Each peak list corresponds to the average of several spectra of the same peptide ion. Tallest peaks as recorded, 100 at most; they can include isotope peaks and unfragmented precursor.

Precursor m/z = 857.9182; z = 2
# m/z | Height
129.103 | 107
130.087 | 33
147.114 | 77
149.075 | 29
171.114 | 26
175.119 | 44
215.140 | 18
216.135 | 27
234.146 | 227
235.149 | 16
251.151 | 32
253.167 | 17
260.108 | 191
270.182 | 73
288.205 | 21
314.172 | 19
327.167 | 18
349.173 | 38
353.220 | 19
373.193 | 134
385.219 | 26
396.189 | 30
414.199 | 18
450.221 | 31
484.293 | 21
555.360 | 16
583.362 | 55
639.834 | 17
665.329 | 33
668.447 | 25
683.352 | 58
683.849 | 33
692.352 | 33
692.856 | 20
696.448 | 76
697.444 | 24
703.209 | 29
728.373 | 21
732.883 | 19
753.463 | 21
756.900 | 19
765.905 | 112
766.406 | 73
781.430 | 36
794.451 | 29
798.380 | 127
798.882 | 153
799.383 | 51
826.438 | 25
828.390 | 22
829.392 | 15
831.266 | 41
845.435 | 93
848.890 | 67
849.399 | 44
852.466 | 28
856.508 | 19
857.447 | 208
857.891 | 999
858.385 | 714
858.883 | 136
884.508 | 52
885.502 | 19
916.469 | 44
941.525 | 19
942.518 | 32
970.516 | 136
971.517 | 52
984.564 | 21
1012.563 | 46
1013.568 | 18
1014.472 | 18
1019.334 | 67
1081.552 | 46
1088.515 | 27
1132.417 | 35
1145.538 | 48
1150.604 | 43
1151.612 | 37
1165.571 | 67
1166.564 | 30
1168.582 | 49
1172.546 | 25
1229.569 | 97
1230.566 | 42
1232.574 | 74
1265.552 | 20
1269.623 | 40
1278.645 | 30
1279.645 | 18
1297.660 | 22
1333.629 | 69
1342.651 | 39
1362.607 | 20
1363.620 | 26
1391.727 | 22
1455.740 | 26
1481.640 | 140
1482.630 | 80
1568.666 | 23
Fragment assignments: 129.10 y1-H2O; 130.09 y1-NH3; 147.11 y1; 260.11 b2; 373.19 b3; 665.33 y6; 683.35 b7-H2O; 728.37 y13^2; 828.39 y7; 829.39 y7+i; 1014.47 y8; 1165.57 y11-CH4SO; 1166.56 y11-CH4SO+i; 1172.55 y10; 1229.57 y11; 1230.57 y11+i; 1278.65 y12-CH4SO; 1279.65 y12-CH4SO+i; 1342.65 y12; 1391.73 y13-CH4SO; 1455.74 y13
Interpretation: MQLIGGTWYGGEM[+15.9949]KK
Match confidence: confident, 99%
Other candidates: -
Mods: oxidation on M13 | Calculated monoisotopic mass: 1713.8218 Da | Share of listed intensity explained: 17% | From protein: Phosphoenolpyruvate carboxykinase (ATP) (pckA, P22259) | Protein positions: 199-213 | Protein's organism: Escherichia coli | Stretches of unproven order: M1-Q2, G6-T7, G10-K14

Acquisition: In terms of species, the sample is from Escherichia coli. Fragmentation by HCD.